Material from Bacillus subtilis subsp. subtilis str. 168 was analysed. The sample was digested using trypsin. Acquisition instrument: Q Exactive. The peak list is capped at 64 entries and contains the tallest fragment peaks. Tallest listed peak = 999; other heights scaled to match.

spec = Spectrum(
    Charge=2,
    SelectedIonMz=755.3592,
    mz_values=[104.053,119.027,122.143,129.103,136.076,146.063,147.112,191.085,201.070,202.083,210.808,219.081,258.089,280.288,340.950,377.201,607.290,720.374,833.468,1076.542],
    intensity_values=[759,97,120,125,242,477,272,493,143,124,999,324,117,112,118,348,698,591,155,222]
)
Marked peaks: 104.053 [imm. M] | 129.103 [y1-H2O] | 147.112 [y1] | 191.085 [a2] | 201.070 [b2-H2O] | 202.083 [internal SGG] | 219.081 [b2] | 258.089 [b3-H2O] | 377.201 [y3] | 607.290 [y5] | 720.374 [y6] | 1076.542 [y9]
Match: MSGGTDQLLTETEK
Estimated confidence: 0.99
Precursor error: +0.7 ppm
Bond coverage: 6 of 13
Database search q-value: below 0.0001
Protein match: Probable flagellar hook-length control protein (fliK, P23451)
Residues: 113-126
Precursor neutral mass: 1508.704 Da